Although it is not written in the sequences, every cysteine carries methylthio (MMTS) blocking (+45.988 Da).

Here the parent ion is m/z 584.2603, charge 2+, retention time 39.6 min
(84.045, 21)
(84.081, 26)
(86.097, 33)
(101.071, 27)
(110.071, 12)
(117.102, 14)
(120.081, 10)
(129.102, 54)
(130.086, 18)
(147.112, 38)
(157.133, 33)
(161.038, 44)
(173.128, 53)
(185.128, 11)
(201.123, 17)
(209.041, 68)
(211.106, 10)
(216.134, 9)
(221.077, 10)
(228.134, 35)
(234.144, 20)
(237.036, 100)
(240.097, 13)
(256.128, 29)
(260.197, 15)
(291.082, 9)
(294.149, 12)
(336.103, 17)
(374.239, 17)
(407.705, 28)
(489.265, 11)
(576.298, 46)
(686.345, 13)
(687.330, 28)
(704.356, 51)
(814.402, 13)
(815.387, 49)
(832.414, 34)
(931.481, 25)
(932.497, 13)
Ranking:
#1 SCVQQSDNLK (high, 99%)
PTMs: only the fixed ones
Theoretical neutral mass: 1166.5060 Da
Precursor error: +0.0 ppm
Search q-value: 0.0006
Source protein: PHD finger protein 3 (PHF3, Q92576)
Measured neutral mass: 1166.506 Da
Residues the ladder does not order: S1-C2
Peak assignments: y1+ 147.112 | y2+ 260.197 | y3+ 374.239 | y4+ 489.265 | y5+ 576.298 | y6+ 704.356 | y7+ 832.414 | y8+ 931.481 | b2+ 237.036 | b3+ 336.103 | y1-H2O+ 129.102 | y1-NH3+ 130.086 | y6-H2O+ 686.345 | y6-NH3+ 687.330 | y7-H2O+ 814.402 | y7-NH3+ 815.387 | y7-H2O++ 407.705 | a2+ 209.041 | internal-VQ 228.134 | imm. Q-NH3 84.045 | imm. K-NH3 84.081 | imm. L/I 86.097 | imm. Q 101.071

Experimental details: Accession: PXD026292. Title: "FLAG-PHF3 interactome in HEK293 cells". The biological material was derived from Homo sapiens. Recorded for this sample: strain: HEK293T; material: cells (anti-FLAG immunoprecipitate); time: 48 h after transfection. The peptides come from proteins digested with trypsin. Fragment spectra were generated by HCD and measured on Q Exactive.